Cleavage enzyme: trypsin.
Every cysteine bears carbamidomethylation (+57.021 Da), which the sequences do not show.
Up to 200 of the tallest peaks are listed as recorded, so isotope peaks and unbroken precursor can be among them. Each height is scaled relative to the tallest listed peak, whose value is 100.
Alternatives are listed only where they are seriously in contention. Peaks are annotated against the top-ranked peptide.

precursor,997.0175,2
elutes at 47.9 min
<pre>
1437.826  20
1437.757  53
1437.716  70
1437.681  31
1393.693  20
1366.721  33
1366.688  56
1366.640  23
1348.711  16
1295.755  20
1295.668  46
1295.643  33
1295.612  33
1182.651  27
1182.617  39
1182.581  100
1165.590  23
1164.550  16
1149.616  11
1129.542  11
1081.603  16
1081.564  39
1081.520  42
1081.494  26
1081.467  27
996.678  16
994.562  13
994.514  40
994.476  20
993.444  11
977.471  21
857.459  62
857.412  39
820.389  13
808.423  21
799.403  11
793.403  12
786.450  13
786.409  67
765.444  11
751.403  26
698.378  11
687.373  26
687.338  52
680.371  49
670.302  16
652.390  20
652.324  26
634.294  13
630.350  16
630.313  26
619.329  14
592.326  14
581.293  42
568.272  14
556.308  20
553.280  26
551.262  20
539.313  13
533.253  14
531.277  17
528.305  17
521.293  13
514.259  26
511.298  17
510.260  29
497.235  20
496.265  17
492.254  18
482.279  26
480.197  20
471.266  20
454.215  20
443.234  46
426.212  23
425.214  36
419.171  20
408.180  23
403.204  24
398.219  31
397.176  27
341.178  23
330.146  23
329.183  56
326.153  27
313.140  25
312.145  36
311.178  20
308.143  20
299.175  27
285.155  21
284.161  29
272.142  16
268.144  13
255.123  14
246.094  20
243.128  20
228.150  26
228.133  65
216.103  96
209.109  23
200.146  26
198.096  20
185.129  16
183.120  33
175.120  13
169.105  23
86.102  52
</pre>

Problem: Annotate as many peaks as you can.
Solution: y1+ +R at 175.120 | y3+ +NN at 403.204 | y4+ +Q at 531.277 | y5+ +V at 630.350 | y6+ +G at 687.338 | y7+ +V at 786.409 | y8+ +A at 857.459 | y9+ +H at 994.514 | y10+ +S at 1081.564 | y11+ +T at 1182.581 | y12+ +L at 1295.668 | y13+ +A at 1366.721 | y14+ +A at 1437.757 | b2+ +IN at 228.133 | b3+ +T at 329.183 | b4+ +N at 443.234 | b5+ +I at 556.308 | b7+ +AA at 698.378 | y2-NH3+ at 272.142 | y6-NH3+ at 670.302 | y9-NH3+ at 977.471 | y11-H2O+ at 1164.550 | y11-NH3+ at 1165.590 | y13-H2O+ at 1348.711 | b3-H2O+ at 311.178 | b3-NH3+ at 312.145 | b4-H2O+ at 425.214 | b4-NH3+ at 426.212 | b7-H2O+ at 680.371 | a2+ at 200.146 | int GVQ at 285.155 | int NIA at 299.175 | int NTN at 330.146

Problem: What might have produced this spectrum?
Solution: INTNIAALTSHAVGVQNNR (confidence 99%)

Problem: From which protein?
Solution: Flagellin B (flaB, Q07911, Helicobacter pylori), residues 5 to 23.

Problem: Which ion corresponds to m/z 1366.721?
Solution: The ion y13+ gives the peak at m/z 1366.721; it corresponds to the last 13 residues (ALTSHAVGVQNNR), charge 1+.

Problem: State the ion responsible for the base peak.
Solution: m/z 1182.581 is labelled y11+, which refers to the last 11 residues (TSHAVGVQNNR), charge 1+.